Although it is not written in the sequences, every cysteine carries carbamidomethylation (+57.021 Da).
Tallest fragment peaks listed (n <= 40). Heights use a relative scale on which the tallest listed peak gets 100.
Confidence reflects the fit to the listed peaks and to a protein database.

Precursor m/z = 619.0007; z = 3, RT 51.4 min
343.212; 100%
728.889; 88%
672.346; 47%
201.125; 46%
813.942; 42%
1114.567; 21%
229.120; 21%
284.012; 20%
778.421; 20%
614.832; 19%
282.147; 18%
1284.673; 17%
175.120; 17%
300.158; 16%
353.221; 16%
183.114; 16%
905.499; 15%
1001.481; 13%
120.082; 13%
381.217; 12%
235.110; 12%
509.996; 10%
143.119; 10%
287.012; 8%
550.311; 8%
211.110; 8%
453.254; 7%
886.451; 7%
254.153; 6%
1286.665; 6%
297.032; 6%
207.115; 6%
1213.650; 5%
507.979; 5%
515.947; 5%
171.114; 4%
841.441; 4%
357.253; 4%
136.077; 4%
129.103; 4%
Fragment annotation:
int. VA-CO	143.119
int. VA	171.114
y1	175.120
a2	201.125
b2-H2O	211.110
b2	229.120
b3-H2O	282.147
b3	300.158
y3	343.212
b4-H2O	381.217
y9^2+	550.311
y10^2+	614.832
y11^2+	672.346
y12^2+	728.889
y13^2+	778.421
y14^2+	813.942
y7-NH3	841.441
Candidate sequences:
- EVAVIDEIQMIRDPAR, probability 99%
Mods: none; Formula: C79H135N23O26S; Intensity explained: 68%; Bond coverage: 8 of 15; Protein's organism: Homo sapiens; Residues whose order the peaks leave open: E1-V2, I8-D13, P14-A15

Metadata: The sample under study is from Homo sapiens. How were the ions fragmented? By HCD.